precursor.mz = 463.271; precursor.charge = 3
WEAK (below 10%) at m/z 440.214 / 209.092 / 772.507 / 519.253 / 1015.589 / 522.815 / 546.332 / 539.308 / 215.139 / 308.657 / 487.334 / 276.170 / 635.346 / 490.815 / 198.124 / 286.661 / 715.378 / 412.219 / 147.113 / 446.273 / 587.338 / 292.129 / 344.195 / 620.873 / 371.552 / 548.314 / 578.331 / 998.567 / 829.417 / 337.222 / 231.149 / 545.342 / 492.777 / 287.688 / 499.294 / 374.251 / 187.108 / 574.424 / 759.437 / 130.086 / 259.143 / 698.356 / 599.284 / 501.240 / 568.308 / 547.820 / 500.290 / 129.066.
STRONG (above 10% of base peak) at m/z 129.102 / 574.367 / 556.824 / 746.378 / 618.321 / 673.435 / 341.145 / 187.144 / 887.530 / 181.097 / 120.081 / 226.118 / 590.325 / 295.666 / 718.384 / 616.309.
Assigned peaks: 129.102 is y1-H2O, 574.367 is y5, 556.824 is y10++, 673.435 is y6, 341.145 is internal-PQD, 887.530 is y8, 120.081 is Imm-F, 616.309 is b5, 440.214 is internal-PQDV, 772.507 is y7, 1015.589 is y9, 308.657 is b5++, 487.334 is y4, 276.170 is b2, 715.378 is b6, 147.113 is y1, 620.873 is y11++, 371.552 is y10+++, 548.314 is y10-NH3++, 998.567 is y9-NH3, 337.222 is y6++, 287.688 is y5++, 499.294 is y9-H2O++, 374.251 is y3, 130.086 is y1-NH3, 259.143 is b2-NH3, 698.356 is b6-NH3, 599.284 is b5-NH3, 547.820 is y10-H2O++
Peptide candidates:
* FKPQDVVSIRAK | high
Mods: none
Elemental formula: C63H106N18O17
Monoisotopic mass: 1386.7983 Da
Cleavages seen: 10 of 11
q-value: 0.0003
Cleavage: one end was not made by the enzyme

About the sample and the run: organism=Trichoplusia ni. Recorded for this sample: strain: High Five cells; material: purified recombinant human UBR4/KCMF1/CALM1 complex with copurified insect proteins; extract: HisTrap affinity and size-exclusion purification. Protein digestion was performed with trypsin. The instrument in this experiment was Orbitrap Exploris 480; ions were fragmented by HCD.